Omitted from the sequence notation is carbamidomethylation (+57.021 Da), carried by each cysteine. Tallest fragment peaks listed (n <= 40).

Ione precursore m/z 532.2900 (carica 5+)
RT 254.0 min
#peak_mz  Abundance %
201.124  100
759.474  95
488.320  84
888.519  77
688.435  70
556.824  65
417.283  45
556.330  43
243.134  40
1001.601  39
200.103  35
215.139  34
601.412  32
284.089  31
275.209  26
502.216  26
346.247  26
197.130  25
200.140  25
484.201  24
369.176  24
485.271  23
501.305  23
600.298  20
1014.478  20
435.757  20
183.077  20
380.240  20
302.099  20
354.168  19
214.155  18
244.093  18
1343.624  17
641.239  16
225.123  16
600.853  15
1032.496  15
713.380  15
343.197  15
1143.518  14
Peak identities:
* 275.21 = y2 +KK
* 346.25 = y3 +A
* 417.28 = y4 +A
* 488.32 = y5 +A
* 688.44 = y7 +SL
* 759.47 = y8 +A
* 380.24 = y8++
* 888.52 = y9 +E
* 1001.60 = y10 +L
* 501.31 = y10++
* 600.85 = y12++ +AQ
* 201.12 = b2 +SL
* 502.22 = b5 +EGD
* 1343.62 = b12
* 435.76 = y9-H2O++
* 556.33 = y11-H2O++
* 556.82 = y11-NH3++
* 369.18 = b4-H2O
* 484.20 = b5-H2O
* 200.10 = AQ internal
* 200.14 = AK internal
* 215.14 = LE-CO internal
* 225.12 = LE-H2O internal
* 243.13 = LE internal
* 244.09 = DQ internal
* 284.09 = EGD-H2O internal
* 302.10 = EGD internal
* 343.20 = ASLA internal
* 485.27 = LKDQ internal
Proposed peptide: SLEGDLEDLKDQIAQLEASLAAAKK with an M+1 precursor (90%)
Mods: none
Chemical formula: C114H194N30O42
Calculated mass: 2655.3967 Da
Bond coverage: 12 of 24
Protein: Lamin-B1 (LMNB1, P20700)
Precursor neutral mass: 2656.414 Da (M+1 peak)
Order taken from the database: S1-L2, E3-D5, L6-Q12, A14-Q15, S19-L20

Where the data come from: Organism of origin: Homo sapiens. Cleavage enzyme: trypsin. The fragments were produced by HCD.